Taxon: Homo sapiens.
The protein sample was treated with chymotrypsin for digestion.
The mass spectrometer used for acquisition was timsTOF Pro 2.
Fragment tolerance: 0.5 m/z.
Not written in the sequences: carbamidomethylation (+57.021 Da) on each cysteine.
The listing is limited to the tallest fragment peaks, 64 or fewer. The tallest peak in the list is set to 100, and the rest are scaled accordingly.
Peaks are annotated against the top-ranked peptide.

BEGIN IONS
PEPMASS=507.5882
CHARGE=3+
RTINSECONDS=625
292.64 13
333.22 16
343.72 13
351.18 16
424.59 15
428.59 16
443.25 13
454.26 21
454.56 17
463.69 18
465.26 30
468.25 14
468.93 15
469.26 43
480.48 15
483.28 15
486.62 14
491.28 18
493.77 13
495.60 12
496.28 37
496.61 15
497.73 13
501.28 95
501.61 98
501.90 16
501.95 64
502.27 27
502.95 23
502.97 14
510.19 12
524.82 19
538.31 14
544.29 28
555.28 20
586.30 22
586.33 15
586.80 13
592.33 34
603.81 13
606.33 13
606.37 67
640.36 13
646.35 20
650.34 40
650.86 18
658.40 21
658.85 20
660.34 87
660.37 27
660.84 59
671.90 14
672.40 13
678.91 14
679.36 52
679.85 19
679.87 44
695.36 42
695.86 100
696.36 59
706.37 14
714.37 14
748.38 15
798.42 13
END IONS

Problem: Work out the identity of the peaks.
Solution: 333.22 -> y2 +KW; 491.28 -> y4 +GT; 592.33 -> y5 +T; 706.37 -> y6 +N; 586.80 -> y10(2+); 650.86 -> y11(2+) +K; 679.36 -> y12(2+) +G; 714.37 -> b6; 465.26 -> b8(2+) +TN; 544.29 -> b10(2+) +TG; 658.85 -> b12(2+) +TK; 501.61 -> precursor-H2O(3+)

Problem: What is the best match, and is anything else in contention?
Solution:
1) YGKVEHTNTGTKW [0.99]

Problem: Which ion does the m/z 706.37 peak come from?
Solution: The signal at m/z 706.37 corresponds to y6, namely the last 6 residues (NTGTKW), charge 1+.

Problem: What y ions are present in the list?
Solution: y2, y4, y5, y6, y10, y11 and y12.

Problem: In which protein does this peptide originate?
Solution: Glycogen phosphorylase, liver form (PYGL, P06737), residues 204 to 216.